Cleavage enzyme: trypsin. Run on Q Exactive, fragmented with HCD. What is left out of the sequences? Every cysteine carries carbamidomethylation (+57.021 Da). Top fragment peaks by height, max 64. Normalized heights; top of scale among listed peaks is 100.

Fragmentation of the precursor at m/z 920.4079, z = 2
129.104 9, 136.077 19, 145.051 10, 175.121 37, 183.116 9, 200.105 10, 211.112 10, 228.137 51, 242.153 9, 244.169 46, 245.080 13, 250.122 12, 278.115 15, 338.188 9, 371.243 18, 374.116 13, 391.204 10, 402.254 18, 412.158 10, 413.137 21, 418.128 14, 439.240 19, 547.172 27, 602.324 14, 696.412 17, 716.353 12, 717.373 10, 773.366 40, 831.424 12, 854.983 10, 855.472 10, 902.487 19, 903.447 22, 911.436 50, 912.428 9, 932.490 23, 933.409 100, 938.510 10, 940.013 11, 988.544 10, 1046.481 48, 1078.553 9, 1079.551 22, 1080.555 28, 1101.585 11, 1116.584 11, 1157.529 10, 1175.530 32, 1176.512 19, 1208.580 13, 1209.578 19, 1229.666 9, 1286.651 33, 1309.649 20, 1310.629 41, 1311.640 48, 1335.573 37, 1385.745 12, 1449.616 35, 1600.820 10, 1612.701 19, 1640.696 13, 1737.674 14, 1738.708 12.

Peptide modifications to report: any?
The answer is no.

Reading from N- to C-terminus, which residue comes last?
The residue is arginine (R).

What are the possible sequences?
  INYNCEICGNYTYR, probability 99%

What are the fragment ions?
{"933.409": "y7", "228.137": "b2", "1046.481": "y8", "773.366": "y6", "1335.573": "y10", "175.121": "y1", "1449.616": "y11", "1175.530": "y9", "1612.701": "y12", "136.077": "imm Y", "439.240": "y3", "716.353": "y5", "211.112": "b2-17", "391.204": "b3", "1157.529": "y9-18", "338.188": "y2"}

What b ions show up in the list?
b2 and b3.

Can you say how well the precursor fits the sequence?
Taking 920.3931 as the calculated m/z, the error equals +16.1 ppm.